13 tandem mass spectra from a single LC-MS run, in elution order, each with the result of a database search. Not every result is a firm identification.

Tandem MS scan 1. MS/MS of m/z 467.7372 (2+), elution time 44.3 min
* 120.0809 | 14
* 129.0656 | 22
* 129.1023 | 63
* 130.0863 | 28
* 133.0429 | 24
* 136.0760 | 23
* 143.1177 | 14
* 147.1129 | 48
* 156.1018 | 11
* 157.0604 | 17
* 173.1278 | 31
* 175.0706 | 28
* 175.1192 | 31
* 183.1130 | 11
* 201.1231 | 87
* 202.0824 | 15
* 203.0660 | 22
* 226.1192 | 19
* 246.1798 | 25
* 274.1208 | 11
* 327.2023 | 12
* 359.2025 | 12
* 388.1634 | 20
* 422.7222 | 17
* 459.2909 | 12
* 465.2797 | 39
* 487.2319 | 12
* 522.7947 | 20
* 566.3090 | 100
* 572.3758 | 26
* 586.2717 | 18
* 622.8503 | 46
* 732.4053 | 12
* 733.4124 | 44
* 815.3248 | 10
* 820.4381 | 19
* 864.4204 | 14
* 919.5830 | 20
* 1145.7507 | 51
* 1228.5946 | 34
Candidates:
- N[Deamidated]SC[Carbamidomethyl]LNVVK	95%
Molecular formula: C38H67N11O14S
Calculated mass: 933.4590 Da
Source protein: Male fertility factor kl3 (kl-3, A8Y5B7)
Stretches of unproven order: N1-S2, N5-V6
Assigned peaks: y1 at 147.1129 | y2 at 246.1798 | y4 at 459.2909 | y5 at 572.3758 | y6 at 732.4053 | b2 at 203.0660 | y1-H2O at 129.1023 | y1-NH3 at 130.0863 | a2 at 175.0706 | immonium C(cam) at 133.0429

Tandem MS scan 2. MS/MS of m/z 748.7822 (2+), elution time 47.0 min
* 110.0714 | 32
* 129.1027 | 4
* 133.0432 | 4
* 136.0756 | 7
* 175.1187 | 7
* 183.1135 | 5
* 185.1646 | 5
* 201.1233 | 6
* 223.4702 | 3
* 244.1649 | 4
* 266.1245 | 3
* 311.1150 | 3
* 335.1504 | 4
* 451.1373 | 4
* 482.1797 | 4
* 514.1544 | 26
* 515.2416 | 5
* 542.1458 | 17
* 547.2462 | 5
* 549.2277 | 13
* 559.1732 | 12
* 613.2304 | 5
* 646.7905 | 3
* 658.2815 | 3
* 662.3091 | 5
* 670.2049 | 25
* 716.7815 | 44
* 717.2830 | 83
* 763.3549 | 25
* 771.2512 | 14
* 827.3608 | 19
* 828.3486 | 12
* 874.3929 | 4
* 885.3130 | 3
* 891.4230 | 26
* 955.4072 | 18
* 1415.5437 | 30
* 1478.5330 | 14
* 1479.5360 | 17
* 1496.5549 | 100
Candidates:
- C[Pyro-carbamidomethyl]TC[Carbamidomethyl]HQTLMM[Oxidation]C[Carbamidomethyl]R	65%
- C[Pyro-carbamidomethyl]TC[Carbamidomethyl]HQTLM[Oxidation]MC[Carbamidomethyl]R	5%
Assigned peaks (best match): y1 at 175.1187 | y2 at 335.1504 | y3 at 482.1797 | y4 at 613.2304 | y6 at 827.3608 | y7 at 955.4072 | b4 at 542.1458 | b5 at 670.2049 | b6 at 771.2512 | y4-CH4SO at 549.2277 | y5-CH4SO at 662.3091 | y6-CH4SO at 763.3549 | a4 at 514.1544 | parent-CH4SO++ at 716.7815 | parent at 1496.5549 | immonium H at 110.0714 | immonium C(cam) at 133.0432

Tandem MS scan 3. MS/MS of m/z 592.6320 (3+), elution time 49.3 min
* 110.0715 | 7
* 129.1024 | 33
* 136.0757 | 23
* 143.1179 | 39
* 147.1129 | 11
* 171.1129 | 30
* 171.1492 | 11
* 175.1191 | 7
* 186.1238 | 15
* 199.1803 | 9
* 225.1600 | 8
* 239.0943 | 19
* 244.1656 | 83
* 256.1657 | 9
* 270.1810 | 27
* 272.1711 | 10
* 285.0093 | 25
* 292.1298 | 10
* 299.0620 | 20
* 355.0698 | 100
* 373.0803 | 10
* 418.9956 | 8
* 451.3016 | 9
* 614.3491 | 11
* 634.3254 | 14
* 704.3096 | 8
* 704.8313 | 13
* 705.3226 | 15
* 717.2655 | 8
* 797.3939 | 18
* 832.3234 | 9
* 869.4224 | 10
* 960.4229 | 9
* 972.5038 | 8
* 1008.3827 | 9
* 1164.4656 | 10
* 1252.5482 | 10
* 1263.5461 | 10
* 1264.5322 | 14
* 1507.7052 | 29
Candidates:
- GLVVGVYQKEN[Deamidated]DNDPK	45%
- GLVVGVYQKENDN[Deamidated]DPK	40%
Source protein: Cytosol aminopeptidase (S-Lap4, Q95R35)
Assigned peaks (best match): y1 at 147.1129 | y2 at 244.1656 | y7 at 832.3234 | y8 at 960.4229 | b2 at 171.1129 | b3 at 270.1810 | y1-H2O at 129.1024 | a2 at 143.1179 | int(VVG) at 256.1657 | immonium Y at 136.0757

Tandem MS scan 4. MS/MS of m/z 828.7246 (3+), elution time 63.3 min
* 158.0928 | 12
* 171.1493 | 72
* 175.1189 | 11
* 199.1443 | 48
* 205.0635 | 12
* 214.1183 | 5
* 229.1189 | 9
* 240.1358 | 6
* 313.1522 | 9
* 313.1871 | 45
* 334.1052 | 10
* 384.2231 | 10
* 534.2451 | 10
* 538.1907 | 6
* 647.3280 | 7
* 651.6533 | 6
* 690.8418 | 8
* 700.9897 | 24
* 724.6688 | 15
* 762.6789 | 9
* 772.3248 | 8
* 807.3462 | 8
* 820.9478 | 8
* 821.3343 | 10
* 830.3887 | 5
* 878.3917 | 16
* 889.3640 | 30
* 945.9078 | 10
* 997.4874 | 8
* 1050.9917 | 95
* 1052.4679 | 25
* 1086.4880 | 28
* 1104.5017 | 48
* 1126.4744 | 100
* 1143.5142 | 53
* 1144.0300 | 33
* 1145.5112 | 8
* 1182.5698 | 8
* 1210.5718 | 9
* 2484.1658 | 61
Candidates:
- VVNAPILHVNADDPEAC[Carbamidomethyl]IQC[Carbamidomethyl]AR, carrying a sodium ion in place of a proton (+21.982 Da) at an undetermined site	90%
Source protein: 2-oxoglutarate dehydrogenase, mitochondrial (Ogdh2, Q95T35)
Assigned peaks: y1 at 175.1189 | y4 at 534.2451 | y5 at 647.3280 | y6 at 807.3462 | y7 at 878.3917 | y9 at 1104.5017 | y15++ at 889.3640 | y16++ at 945.9078 | y18++ at 1050.9917 | y19++ at 1086.4880 | y19+++ at 724.6688 | y20++ at 1143.5142 | y20+++ at 762.6789 | b2 at 199.1443 | b3 at 313.1871 | b4 at 384.2231 | b13++ at 690.8418 | y1-NH3 at 158.0928 | a2 at 171.1493 | parent at 2484.1658 | int(VN) at 214.1183

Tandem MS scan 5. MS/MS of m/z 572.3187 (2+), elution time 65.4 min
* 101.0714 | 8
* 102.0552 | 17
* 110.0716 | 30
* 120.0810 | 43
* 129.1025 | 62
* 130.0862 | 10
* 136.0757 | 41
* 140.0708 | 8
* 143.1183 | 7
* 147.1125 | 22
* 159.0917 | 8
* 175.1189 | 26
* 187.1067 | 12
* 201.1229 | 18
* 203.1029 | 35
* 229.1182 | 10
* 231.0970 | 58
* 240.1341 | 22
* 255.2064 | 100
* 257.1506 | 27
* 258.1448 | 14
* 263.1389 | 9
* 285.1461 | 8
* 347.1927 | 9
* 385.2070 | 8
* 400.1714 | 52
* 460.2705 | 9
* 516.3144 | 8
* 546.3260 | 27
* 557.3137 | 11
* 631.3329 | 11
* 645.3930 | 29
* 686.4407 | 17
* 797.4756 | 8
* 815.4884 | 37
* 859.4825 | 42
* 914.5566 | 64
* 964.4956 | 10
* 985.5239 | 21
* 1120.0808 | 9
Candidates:
- [Acetyl]-LEDVVASIQK	85%
Molecular formula: C50H86N12O18
Calculated mass: 1142.6183 Da
Source protein: Isocitric dehydrogenase subunit beta (Idh3b, Q9VD58)
Stretches of unproven order: L1-E2, A6-Q9
Assigned peaks: y1 at 147.1125 | y5 at 546.3260 | y6 at 645.3930 | y8 at 859.4825 | b2 at 285.1461 | b3 at 400.1714 | y1-H2O at 129.1025 | y1-NH3 at 130.0862 | y2-NH3 at 258.1448 | a2 at 257.1506 | int(DVVA) at 385.2070 | immonium Q at 101.0714 | immonium E at 102.0552

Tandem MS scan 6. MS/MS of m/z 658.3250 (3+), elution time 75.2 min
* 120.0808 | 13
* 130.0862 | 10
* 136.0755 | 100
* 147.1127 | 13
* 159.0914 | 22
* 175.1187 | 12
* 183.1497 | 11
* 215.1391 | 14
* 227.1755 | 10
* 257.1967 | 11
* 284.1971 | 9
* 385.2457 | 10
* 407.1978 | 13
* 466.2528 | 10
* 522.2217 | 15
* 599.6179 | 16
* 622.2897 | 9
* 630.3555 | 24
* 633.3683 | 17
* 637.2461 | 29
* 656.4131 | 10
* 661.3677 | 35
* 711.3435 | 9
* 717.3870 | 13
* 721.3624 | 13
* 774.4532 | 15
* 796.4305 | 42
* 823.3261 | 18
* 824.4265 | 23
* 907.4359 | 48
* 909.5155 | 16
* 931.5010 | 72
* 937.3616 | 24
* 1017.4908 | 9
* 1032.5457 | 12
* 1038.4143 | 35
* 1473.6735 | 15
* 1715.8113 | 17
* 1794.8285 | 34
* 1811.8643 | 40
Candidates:
- [Acetyl]-LVFEPDNVDNASPATVSR	30%
Assigned peaks: y1 at 175.1187 | y6 at 630.3555 | y7 at 717.3870 | y10 at 1017.4908 | a2 at 227.1755 | immonium F at 120.0808

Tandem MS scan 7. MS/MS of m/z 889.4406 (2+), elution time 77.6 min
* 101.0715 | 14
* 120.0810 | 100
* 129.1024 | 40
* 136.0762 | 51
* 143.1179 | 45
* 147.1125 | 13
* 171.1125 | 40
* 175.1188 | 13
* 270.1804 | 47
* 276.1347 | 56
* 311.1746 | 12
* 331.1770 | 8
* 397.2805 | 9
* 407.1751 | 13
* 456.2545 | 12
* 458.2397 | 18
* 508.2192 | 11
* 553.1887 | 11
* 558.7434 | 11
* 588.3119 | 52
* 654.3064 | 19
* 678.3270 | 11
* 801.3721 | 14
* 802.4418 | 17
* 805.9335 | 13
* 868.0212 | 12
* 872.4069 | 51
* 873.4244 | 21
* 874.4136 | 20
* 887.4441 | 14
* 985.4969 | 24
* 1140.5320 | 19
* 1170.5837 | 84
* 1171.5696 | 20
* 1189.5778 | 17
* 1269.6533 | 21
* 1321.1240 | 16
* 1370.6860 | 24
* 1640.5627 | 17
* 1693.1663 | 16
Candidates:
- GAFMTVGQIAFYEQSK at M+1	99%
Molecular formula: C81H121N19O24S
Calculated mass: 1775.8553 Da
Source protein: Dicarboxylate carrier 2 (Dic2, Q9VDM3)
Stretches of unproven order: G1-F3, G7-Q8, Y12-S15
Assigned peaks: y1 at 147.1125 | y5 at 654.3064 | y6 at 801.3721 | y7 at 872.4069 | y8 at 985.4969 | y10 at 1170.5837 | y11 at 1269.6533 | y12 at 1370.6860 | b3 at 276.1347 | b4 at 407.1751 | b5 at 508.2192 | y1-H2O at 129.1024 | b9-H2O at 887.4441 | a2 at 101.0715 | immonium F at 120.0810 | immonium Y at 136.0762

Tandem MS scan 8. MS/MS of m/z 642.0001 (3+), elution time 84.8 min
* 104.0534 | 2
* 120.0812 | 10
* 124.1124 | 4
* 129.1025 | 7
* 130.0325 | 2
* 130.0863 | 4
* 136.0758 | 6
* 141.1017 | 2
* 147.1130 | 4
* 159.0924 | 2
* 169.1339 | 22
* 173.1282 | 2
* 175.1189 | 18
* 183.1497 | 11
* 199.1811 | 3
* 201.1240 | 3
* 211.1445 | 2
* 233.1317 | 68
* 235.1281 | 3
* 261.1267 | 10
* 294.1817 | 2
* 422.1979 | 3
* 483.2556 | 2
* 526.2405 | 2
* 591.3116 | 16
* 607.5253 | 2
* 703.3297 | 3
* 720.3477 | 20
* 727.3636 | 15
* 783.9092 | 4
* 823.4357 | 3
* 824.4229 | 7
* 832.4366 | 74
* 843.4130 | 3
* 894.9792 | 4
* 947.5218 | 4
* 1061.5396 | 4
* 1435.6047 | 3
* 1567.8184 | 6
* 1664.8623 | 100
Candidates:
- M[Oxidation]IPISANVNIIESLTDR and a sodium ion in place of a proton (+21.982 Da), position not fixed by the fragments	40%
Assigned peaks: y1 at 175.1189 | y5 at 591.3116 | y13++ at 727.3636 | y14++ at 783.9092 | y15++ at 832.4366 | b2 at 261.1267 | y15-H2O++ at 823.4357 | b3-CH4SO at 294.1817 | a2 at 233.1317 | int(IS-CO) at 173.1282 | int(IP-CO) at 183.1497 | int(IS) at 201.1240 | int(IP) at 211.1445 | int(PISAN) at 483.2556 | immonium M at 104.0534

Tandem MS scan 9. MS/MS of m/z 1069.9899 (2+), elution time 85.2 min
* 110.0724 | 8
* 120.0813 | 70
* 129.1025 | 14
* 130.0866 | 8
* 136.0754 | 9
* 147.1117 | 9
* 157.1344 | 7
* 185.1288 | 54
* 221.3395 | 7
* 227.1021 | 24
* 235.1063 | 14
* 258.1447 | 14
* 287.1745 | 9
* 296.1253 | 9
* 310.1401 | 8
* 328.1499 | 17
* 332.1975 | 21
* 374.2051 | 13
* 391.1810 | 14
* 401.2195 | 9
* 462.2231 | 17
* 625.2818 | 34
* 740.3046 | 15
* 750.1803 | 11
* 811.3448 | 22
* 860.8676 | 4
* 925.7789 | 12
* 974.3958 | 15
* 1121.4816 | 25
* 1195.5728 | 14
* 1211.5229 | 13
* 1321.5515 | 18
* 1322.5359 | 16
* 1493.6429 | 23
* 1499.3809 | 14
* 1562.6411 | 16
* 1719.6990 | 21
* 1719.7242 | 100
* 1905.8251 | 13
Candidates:
- IAFSPETAAEFYADYADEK at M+1	99%
Molecular formula: C98H136N20O34
Calculated mass: 2136.9528 Da
Stretches of unproven order: I1-A2, P5-E6, T7-A8, A9-E10, D17-E18
Assigned peaks: y1 at 147.1117 | y3 at 391.1810 | y4 at 462.2231 | y5 at 625.2818 | y6 at 740.3046 | y7 at 811.3448 | y8 at 974.3958 | y9 at 1121.4816 | y11 at 1321.5515 | y13 at 1493.6429 | y15 at 1719.7242 | b2 at 185.1288 | b3 at 332.1975 | y1-H2O at 129.1025 | y1-NH3 at 130.0866 | y2-H2O at 258.1447 | b4-H2O at 401.2195 | a2 at 157.1344 | int(PE) at 227.1021 | int(FS) at 235.1063 | int(PET-H2O) at 310.1401 | int(PET) at 328.1499 | immonium F at 120.0813 | immonium Y at 136.0754

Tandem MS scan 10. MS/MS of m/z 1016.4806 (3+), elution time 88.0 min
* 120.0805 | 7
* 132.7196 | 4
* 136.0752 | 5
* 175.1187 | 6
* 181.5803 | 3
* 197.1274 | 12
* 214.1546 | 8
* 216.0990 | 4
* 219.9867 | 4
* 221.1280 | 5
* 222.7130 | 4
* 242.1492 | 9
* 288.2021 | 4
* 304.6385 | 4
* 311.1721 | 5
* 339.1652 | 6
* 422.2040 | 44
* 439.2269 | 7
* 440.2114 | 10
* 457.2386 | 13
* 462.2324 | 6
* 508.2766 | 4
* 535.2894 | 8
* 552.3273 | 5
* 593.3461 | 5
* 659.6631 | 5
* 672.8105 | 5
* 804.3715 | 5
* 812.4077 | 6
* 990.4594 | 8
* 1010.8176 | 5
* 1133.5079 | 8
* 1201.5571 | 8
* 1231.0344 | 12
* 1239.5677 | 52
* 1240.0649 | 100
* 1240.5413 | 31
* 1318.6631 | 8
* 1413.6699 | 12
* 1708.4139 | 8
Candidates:
- QLNTLPDFGNDNPHAFYIWNLDDATR	90%
Molecular formula: C137H195N37O43
Calculated mass: 3046.4209 Da
Source protein: GH14707p (Dmel\CG10859, Q9VJY4)
Stretches of unproven order: Q1-L2, N3-T4, P6-D7, F8-A15, F16-I18, N20-D22, D23-T25
Assigned peaks: y1 at 175.1187 | y4 at 462.2324 | y7 at 804.3715 | y8 at 990.4594 | y11 at 1413.6699 | y19++ at 1133.5079 | y21++ at 1239.5677 | b2 at 242.1492 | b4 at 457.2386 | y21-NH3++ at 1231.0344 | b3-NH3 at 339.1652 | b4-H2O at 439.2269 | b4-NH3 at 440.2114 | a2 at 214.1546 | parent-NH3+++ at 1010.8176 | immonium F at 120.0805 | immonium Y at 136.0752 | y21++ 13C at 1240.0649

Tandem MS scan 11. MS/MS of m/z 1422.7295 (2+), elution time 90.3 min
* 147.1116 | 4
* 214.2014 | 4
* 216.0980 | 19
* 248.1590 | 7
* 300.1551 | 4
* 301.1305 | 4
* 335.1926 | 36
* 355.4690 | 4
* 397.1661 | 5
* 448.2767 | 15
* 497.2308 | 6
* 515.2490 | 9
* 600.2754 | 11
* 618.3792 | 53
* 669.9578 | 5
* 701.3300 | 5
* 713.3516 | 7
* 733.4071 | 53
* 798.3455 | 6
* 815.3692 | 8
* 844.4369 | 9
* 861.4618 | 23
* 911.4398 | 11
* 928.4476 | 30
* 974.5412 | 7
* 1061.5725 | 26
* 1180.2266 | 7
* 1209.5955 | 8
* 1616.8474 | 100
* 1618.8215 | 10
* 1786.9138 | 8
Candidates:
- SQIGEWNIQGLPTDELSIQN[Deamidated]GIISTK at M+2	90%
Molecular formula: C124H200N32O44
Calculated mass: 2841.4396 Da
Source protein: Male fertility factor kl3 (kl-3, A8Y5B7)
Stretches of unproven order: S1-Q2, I3-E5, G10-L11, P12-L16, G21-I22
Assigned peaks: y1 at 147.1116 | y2 at 248.1590 | y3 at 335.1926 | y4 at 448.2767 | y6 at 618.3792 | y7 at 733.4071 | y8 at 861.4618 | y9 at 974.5412 | y10 at 1061.5725 | y15 at 1616.8474 | y17 at 1786.9138 | b2 at 216.0980 | b5 at 515.2490 | b6 at 701.3300 | b7 at 815.3692 | b8 at 928.4476 | y8-NH3 at 844.4369 | b5-H2O at 497.2308 | b7-NH3 at 798.3455 | b8-NH3 at 911.4398 | b11-NH3 at 1209.5955 | int(IGE) at 300.1551 | int(WN) at 301.1305

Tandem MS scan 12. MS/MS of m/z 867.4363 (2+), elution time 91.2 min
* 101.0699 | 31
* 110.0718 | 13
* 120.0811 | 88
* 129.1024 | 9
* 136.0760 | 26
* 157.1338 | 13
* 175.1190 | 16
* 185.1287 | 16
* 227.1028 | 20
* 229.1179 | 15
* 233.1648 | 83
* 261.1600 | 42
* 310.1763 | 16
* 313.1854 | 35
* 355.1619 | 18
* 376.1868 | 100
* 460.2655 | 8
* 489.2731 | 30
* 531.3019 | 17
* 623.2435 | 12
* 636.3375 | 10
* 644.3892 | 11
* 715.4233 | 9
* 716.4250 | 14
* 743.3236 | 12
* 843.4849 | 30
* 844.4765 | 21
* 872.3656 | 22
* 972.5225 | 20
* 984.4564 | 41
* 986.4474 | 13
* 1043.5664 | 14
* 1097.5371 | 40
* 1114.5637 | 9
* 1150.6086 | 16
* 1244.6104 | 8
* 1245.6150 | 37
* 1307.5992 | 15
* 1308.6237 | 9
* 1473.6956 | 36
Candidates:
- FIDLFILEESSYEK at M+1	85%
Molecular formula: C82H121N15O26
Calculated mass: 1731.8607 Da
Source protein: Sodium/calcium exchanger Calx (Calx, Q9VDG5)
Stretches of unproven order: F1-I2, L7-K14
Assigned peaks: y8 at 984.4564 | y9 at 1097.5371 | y10 at 1244.6104 | b2 at 261.1600 | b3 at 376.1868 | b4 at 489.2731 | b5 at 636.3375 | y1-H2O at 129.1024 | a2 at 233.1648 | int(ID) at 229.1179 | immonium F at 120.0811 | immonium Y at 136.0760 | y10 13C at 1245.6150

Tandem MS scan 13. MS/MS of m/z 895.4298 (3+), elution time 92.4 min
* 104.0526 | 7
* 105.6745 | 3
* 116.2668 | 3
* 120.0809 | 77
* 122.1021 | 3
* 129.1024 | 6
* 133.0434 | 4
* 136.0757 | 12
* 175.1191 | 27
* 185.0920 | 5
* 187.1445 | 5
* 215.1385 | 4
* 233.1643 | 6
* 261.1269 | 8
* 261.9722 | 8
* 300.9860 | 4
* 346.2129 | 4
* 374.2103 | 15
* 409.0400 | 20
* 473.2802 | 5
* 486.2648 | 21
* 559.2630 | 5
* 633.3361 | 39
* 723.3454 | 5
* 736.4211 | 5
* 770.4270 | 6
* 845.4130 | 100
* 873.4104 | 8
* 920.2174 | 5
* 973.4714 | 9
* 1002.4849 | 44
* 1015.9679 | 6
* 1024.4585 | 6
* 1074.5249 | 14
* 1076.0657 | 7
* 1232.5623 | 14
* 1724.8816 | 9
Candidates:
- M[Oxidation]LLVQSADQMLDFTTQPDFPVDR at M+1	90%
Molecular formula: C117H183N29O39S2
Calculated mass: 2682.2669 Da
Source protein: GH11924p (Dmel\CG13326, Q7JYM7)
Stretches of unproven order: M1-L2, Q5-Q9, M10-T14, P17-D18, P20-D22
Assigned peaks: y1 at 175.1191 | y4 at 486.2648 | y5 at 633.3361 | y7 at 845.4130 | y8 at 973.4714 | y9 at 1074.5249 | b2 at 261.1269 | b3 at 374.2103 | b4 at 473.2802 | b9 at 1002.4849 | a3 at 346.2129 | immonium M at 104.0526 | immonium F at 120.0809

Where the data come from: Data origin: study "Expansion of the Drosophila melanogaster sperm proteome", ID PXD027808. The sample was prepared from Drosophila melanogaster. Proteomic analysis of sperm isolated from seminal vesicles of Drosophila melanogaster males to expand the sperm proteome. Sperm came from 7-day-old virgin and mated males, about 300 males pooled per replicate, with two biological replicates per condition planned. Sperm in LDS buffer with reducing agent, 1D SDS-PAGE, in-gel trypsin digestion; nano C18 EASY-spray column, 120 min acetonitrile gradient; Q Exactive, data-dependent Top 20 MS/MS. Digestion: trypsin. Measurements were performed with Q Exactive as the instrument.